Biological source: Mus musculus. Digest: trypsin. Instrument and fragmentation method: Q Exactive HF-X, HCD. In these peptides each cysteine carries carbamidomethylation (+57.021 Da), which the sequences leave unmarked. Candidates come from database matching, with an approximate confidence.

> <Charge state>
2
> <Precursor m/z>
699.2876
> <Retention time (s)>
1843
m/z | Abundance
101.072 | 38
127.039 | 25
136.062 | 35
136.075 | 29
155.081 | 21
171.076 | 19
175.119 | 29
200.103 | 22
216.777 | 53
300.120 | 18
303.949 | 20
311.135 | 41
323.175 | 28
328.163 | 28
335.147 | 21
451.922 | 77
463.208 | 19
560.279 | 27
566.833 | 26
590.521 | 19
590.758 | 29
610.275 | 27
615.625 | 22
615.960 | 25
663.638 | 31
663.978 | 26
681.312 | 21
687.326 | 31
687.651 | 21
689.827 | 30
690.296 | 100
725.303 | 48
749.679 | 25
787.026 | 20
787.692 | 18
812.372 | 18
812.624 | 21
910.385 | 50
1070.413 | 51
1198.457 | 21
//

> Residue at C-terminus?
Arginine, written R.

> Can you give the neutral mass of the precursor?
A neutral mass of 1396.561 Da follows from (m/z − 1.00728) × 2.

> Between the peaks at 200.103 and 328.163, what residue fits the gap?
Spacing 128.060 -> glutamine (Q), residue mass 128.059.

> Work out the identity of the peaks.
101.07 a1
175.12 y1
200.10 b2
311.14 b3-NH3
328.16 b3
335.15 y2
463.21 y3
610.28 y4
725.30 y5
910.39 y7
1070.41 y8

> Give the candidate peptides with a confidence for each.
{"QAQCGQDFQCR": 0.99}

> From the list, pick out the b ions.
b2 and b3.